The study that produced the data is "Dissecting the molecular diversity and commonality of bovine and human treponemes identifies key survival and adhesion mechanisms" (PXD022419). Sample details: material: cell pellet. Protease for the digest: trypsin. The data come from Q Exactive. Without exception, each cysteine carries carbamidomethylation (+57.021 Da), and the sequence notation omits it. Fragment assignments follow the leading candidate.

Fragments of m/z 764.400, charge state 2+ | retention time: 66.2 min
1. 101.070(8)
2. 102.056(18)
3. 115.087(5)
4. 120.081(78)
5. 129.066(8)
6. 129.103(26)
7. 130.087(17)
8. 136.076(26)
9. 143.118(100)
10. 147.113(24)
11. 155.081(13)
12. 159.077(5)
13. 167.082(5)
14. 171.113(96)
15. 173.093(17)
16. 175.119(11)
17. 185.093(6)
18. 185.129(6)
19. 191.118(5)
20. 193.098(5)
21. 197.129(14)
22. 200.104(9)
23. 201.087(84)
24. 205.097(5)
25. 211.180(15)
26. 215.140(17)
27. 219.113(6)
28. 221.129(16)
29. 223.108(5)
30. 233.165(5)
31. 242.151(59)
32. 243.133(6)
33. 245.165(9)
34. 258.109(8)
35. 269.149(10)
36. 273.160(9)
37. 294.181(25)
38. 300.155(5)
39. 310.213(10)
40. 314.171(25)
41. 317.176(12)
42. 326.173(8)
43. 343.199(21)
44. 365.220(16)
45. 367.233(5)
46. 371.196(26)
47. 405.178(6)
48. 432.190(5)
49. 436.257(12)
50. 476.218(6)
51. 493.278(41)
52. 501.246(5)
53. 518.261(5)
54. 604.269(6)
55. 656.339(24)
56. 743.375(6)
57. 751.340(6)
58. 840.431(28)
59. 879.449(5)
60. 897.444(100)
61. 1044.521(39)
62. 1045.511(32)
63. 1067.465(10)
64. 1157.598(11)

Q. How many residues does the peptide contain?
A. Residues: 15.

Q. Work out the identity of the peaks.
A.
y(1)+	147.113
y(2)+	294.181
y(3)+	365.220
y(4)+	436.257
y(5)+	493.278
y(6)+	656.339
y(7)+	743.375
y(8)+	840.431
y(9)+	897.444
y(10)+	1044.521
y(11)+	1157.598
b(2)+	171.113
b(3)+	242.151
b(4)+	371.196
y(1)-H2O+	129.103
y(1)-NH3+	130.087
y(9)-H2O+	879.449
a(2)+	143.118
a(4)+	343.199
internal GA-CO	101.070
internal GA	129.066
internal GP	155.081
internal PS-H2O	167.082
internal AE-CO	173.093
internal PS	185.093
internal IA	185.129
internal AF-CO	191.118
internal GAA	200.104
internal AE	201.087
internal FG	205.097
internal EL-CO	215.140
internal AF	219.113
internal EL	243.133
internal IAE	314.171
internal GPSY	405.178
internal PSYGA	476.218
E immonium	102.056
F immonium	120.081
Y immonium	136.076

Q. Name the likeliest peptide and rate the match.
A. GIAELFGPSYGAAFK (0.99)